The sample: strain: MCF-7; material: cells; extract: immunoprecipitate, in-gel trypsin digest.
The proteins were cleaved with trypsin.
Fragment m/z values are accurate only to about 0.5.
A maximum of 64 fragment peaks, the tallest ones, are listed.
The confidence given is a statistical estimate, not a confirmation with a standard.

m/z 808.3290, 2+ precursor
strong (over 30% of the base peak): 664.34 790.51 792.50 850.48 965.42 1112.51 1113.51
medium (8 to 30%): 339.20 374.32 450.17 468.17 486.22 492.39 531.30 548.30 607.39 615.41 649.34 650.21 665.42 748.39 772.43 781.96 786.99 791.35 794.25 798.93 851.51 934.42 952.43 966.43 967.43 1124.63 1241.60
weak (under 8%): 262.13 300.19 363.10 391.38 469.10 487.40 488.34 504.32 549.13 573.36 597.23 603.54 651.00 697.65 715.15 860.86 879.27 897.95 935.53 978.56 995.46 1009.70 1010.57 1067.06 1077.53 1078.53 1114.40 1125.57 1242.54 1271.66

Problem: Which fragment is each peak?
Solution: 262.13 y_2, 492.39 y_4, 607.39 y_5, 664.34 y_6, 850.48 y_7, 965.42 y_8, 1112.51 y_9, 1241.60 y_10, 504.32 b_5, 952.43 b_8, 1124.63 b_10, 486.22 b_5-H2O, 748.39 b_7-H2O, 934.42 b_8-H2O, 487.40 b_5-H2O isotope, 665.42 y_6 isotope, 851.51 y_7 isotope, 935.53 b_8-H2O isotope, 966.43 y_8 isotope, 1113.51 y_9 isotope, 1125.57 b_10 isotope, 1242.54 y_10 isotope

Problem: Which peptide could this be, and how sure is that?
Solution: EGSTEFDWGDETSR (prob. 99%)